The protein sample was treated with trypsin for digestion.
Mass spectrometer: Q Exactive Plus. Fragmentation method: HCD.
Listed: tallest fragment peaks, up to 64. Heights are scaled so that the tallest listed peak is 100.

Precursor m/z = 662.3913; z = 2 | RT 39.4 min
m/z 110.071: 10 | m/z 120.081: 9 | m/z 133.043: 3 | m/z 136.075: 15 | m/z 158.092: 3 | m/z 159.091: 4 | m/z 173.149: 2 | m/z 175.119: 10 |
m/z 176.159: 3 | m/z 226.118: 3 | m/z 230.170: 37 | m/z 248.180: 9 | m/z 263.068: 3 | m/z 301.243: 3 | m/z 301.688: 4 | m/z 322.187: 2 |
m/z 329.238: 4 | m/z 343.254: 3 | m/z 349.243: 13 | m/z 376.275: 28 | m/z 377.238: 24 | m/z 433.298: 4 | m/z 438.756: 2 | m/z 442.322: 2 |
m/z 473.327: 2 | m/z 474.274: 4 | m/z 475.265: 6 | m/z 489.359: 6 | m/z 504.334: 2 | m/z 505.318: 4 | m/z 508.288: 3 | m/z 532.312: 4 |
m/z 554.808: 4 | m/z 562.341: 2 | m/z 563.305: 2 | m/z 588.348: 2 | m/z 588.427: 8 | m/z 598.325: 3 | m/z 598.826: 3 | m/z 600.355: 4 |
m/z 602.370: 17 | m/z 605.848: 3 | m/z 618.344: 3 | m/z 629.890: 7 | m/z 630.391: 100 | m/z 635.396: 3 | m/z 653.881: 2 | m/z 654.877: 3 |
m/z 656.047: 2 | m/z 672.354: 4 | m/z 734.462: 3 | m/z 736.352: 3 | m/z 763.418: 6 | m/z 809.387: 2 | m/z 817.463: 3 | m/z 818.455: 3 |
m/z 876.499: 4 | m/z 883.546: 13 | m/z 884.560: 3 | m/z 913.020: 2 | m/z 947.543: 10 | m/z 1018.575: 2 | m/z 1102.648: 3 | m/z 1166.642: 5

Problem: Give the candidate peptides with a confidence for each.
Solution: [TMT6plex]-FPM[Oxidation]DVIK[TMT6plex], probable, 95%

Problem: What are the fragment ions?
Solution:
F immonium: 120.081
tag ion: 230.170
a1: 349.243
y1: 376.275
b1: 377.238
y6²⁺: 474.274
y2: 489.359
y3: 588.427
p-CH4SO²⁺: 630.391
p-NH3²⁺: 653.881
b4-CH4SO: 672.354
b4: 736.352
y6-CH4SO: 883.546
y6: 947.543
Probably mixed in: [TMT6plex]-IQEYLAAM[Oxidation]DTPEK[TMT6plex], charge 3, m/z 661.69; its peaks: y2 505.318, b3 600.355, y3 602.370, b4 763.418, b5 876.499, b7 1018.575